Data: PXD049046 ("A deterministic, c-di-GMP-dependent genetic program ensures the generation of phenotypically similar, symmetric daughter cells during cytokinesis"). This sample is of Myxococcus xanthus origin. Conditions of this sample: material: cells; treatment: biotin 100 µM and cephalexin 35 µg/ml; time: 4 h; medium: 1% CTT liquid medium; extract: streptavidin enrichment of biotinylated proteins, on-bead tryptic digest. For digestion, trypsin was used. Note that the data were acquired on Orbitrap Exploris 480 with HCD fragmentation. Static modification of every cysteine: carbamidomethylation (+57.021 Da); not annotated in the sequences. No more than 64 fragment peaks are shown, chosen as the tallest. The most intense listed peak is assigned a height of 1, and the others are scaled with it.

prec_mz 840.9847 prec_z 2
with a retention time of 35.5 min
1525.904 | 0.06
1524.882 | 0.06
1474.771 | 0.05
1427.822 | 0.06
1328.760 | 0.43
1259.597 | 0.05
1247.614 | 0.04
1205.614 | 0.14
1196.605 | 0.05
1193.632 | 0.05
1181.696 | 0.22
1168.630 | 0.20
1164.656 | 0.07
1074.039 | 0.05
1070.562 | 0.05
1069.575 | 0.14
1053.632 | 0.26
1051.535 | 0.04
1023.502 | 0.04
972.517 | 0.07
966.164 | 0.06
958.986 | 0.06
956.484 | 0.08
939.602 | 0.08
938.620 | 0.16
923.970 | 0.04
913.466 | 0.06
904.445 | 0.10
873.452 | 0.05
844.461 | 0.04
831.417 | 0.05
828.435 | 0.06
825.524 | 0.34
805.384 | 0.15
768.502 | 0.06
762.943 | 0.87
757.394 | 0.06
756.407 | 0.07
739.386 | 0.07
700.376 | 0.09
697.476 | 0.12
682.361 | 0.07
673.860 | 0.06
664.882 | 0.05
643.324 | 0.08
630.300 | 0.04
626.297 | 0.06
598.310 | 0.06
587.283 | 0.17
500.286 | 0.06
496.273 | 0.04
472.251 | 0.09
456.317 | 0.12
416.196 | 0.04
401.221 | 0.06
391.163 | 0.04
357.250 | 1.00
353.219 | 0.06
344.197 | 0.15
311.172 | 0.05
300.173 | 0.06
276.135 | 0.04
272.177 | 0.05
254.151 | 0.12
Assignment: GVPVFQDLGAGALVPLK [99%]
Calculated monoisotopic mass: 1679.9610 Da; Mass error: -3.7 ppm; Explained intensity: 57%; Backbone bonds with an ion: 9 of 16; Protein: L-seryl-tRNA(Sec) selenium transferase (selA, Q1D729); Neutral mass: 1679.955 Da
Explained peaks:
357.250,y3 +PLK
456.317,y4 +V
768.502,y8
825.524,y9 +G
1053.632,y11 +DL
1181.696,y12 +Q
1328.760,y13 +F
664.882,y13²⁺
1427.822,y14 +V
1524.882,y15 +P
762.943,y15²⁺
254.151,b3 +GVP
353.219,b4 +V
500.286,b5 +F
1164.656,y12-NH3
276.135,internal-FQ
344.197,internal-PVF
391.163,internal-FQD
587.283,internal-PVFQD